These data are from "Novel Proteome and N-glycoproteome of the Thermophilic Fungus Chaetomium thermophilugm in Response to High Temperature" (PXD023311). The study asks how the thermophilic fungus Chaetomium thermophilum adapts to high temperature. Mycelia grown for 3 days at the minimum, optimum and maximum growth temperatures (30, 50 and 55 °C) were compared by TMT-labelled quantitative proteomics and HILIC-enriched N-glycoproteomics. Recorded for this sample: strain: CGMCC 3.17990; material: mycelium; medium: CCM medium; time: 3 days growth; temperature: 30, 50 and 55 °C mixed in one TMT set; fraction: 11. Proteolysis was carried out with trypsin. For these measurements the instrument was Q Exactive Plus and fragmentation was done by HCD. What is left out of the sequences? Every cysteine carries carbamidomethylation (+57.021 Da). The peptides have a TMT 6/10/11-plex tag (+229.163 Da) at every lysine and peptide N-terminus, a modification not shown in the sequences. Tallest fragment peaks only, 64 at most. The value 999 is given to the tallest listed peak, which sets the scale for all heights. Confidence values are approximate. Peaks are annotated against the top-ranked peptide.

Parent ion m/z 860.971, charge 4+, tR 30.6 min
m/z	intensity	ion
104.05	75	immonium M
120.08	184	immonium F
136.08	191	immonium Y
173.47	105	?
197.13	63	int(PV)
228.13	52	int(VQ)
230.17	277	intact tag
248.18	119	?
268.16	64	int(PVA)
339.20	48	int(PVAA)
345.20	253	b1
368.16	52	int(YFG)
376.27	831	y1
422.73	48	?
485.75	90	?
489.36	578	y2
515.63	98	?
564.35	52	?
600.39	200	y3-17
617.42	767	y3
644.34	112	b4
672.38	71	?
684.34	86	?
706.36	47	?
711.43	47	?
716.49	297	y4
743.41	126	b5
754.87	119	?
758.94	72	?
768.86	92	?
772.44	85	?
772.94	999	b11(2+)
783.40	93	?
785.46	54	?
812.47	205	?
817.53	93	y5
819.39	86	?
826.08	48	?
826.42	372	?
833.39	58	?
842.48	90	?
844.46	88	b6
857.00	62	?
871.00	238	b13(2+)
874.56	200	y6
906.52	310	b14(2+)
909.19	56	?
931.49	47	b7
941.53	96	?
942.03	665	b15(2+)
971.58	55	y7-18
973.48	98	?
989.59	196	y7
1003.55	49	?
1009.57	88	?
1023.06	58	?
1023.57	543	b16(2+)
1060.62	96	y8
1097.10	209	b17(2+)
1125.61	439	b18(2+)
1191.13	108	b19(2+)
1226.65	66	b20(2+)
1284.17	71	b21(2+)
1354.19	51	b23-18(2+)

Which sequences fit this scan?
N(+0.98)GLEVTSGAQKPVAAYFGMADGTVQIK - 99%

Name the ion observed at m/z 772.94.
The ion at m/z 772.94 is b11(2+), corresponding to the first 11 residues (NGLEVTSGAQK), charge 2+.

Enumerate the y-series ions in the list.
y1, y2, y3, y4, y5, y6, y7 and y8.